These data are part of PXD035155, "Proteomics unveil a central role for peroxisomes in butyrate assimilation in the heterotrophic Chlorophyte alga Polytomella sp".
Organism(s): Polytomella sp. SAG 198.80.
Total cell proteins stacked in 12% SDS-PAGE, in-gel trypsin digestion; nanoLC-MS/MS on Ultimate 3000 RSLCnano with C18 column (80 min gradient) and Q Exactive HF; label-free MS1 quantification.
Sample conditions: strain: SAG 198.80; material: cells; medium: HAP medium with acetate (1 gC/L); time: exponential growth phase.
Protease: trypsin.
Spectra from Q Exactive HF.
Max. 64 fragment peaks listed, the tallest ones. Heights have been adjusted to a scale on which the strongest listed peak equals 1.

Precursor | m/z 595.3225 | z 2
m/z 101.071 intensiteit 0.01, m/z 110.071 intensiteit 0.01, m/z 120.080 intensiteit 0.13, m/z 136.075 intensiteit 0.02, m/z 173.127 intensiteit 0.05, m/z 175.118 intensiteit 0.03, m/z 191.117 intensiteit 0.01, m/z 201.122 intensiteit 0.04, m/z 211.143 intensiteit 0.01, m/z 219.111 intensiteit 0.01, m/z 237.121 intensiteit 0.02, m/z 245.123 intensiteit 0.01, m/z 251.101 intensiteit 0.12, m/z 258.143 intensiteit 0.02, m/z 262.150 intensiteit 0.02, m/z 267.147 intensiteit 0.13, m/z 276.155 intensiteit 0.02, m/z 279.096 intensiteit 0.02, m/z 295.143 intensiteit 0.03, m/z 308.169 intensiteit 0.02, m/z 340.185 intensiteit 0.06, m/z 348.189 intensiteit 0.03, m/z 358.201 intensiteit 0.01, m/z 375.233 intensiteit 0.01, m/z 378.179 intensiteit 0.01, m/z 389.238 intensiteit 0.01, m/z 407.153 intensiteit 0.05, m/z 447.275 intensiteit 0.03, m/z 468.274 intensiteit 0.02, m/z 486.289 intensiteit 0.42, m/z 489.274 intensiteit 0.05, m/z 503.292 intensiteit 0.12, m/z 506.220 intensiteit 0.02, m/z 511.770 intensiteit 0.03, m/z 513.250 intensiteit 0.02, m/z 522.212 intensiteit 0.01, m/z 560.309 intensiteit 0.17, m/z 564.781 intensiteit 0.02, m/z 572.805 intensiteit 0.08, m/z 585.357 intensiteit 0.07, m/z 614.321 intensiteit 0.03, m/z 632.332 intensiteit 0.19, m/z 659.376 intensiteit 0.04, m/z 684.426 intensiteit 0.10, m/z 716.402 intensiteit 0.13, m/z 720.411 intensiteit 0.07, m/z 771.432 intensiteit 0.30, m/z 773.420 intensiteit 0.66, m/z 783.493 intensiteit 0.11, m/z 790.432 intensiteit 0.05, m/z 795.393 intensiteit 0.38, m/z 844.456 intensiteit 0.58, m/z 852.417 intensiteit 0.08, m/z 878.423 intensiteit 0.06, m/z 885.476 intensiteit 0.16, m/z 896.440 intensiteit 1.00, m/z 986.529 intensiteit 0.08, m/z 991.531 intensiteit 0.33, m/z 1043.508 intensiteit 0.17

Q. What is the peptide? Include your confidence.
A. {"DYQVVVPLEK": "firm"}

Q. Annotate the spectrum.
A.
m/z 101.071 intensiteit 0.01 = Q immonium, m/z 110.071 intensiteit 0.01 = ?, m/z 120.080 intensiteit 0.13 = ?, m/z 136.075 intensiteit 0.02 = Y immonium, m/z 173.127 intensiteit 0.05 = ?, m/z 175.118 intensiteit 0.03 = ?, m/z 191.117 intensiteit 0.01 = ?, m/z 201.122 intensiteit 0.04 = ?, m/z 211.143 intensiteit 0.01 = ?, m/z 219.111 intensiteit 0.01 = ?, m/z 237.121 intensiteit 0.02 = ?, m/z 245.123 intensiteit 0.01 = ?, m/z 251.101 intensiteit 0.12 = a2, m/z 258.143 intensiteit 0.02 = y2-H2O, m/z 262.150 intensiteit 0.02 = ?, m/z 267.147 intensiteit 0.13 = ?, m/z 276.155 intensiteit 0.02 = y2, m/z 279.096 intensiteit 0.02 = b2, m/z 295.143 intensiteit 0.03 = ?, m/z 308.169 intensiteit 0.02 = ?, m/z 340.185 intensiteit 0.06 = ?, m/z 348.189 intensiteit 0.03 = ?, m/z 358.201 intensiteit 0.01 = ?, m/z 375.233 intensiteit 0.01 = ?, m/z 378.179 intensiteit 0.01 = ?, m/z 389.238 intensiteit 0.01 = y3, m/z 407.153 intensiteit 0.05 = b3, m/z 447.275 intensiteit 0.03 = y8-H2O²⁺, m/z 468.274 intensiteit 0.02 = ?, m/z 486.289 intensiteit 0.42 = y4, m/z 489.274 intensiteit 0.05 = ?, m/z 503.292 intensiteit 0.12 = ?, m/z 506.220 intensiteit 0.02 = b4, m/z 511.770 intensiteit 0.03 = ?, m/z 513.250 intensiteit 0.02 = ?, m/z 522.212 intensiteit 0.01 = ?, m/z 560.309 intensiteit 0.17 = ?, m/z 564.781 intensiteit 0.02 = ?, m/z 572.805 intensiteit 0.08 = ?, m/z 585.357 intensiteit 0.07 = y5, m/z 614.321 intensiteit 0.03 = ?, m/z 632.332 intensiteit 0.19 = ?, m/z 659.376 intensiteit 0.04 = ?, m/z 684.426 intensiteit 0.10 = y6, m/z 716.402 intensiteit 0.13 = ?, m/z 720.411 intensiteit 0.07 = ?, m/z 771.432 intensiteit 0.30 = ?, m/z 773.420 intensiteit 0.66 = ?, m/z 783.493 intensiteit 0.11 = y7, m/z 790.432 intensiteit 0.05 = ?, m/z 795.393 intensiteit 0.38 = ?, m/z 844.456 intensiteit 0.58 = ?, m/z 852.417 intensiteit 0.08 = ?, m/z 878.423 intensiteit 0.06 = ?, m/z 885.476 intensiteit 0.16 = ?, m/z 896.440 intensiteit 1.00 = ?, m/z 986.529 intensiteit 0.08 = ?, m/z 991.531 intensiteit 0.33 = ?, m/z 1043.508 intensiteit 0.17 = ?
Likely co-fragmented peptide: FFTYEQLSR, 2+, precursor 595.79. Ions: 175.118 [y1], 262.150 [y2], 295.143 [b2], 375.233 [y3], 503.292 [y4], 632.332 [y5], 795.393 [y6], 896.440 [y7], 1043.508 [y8]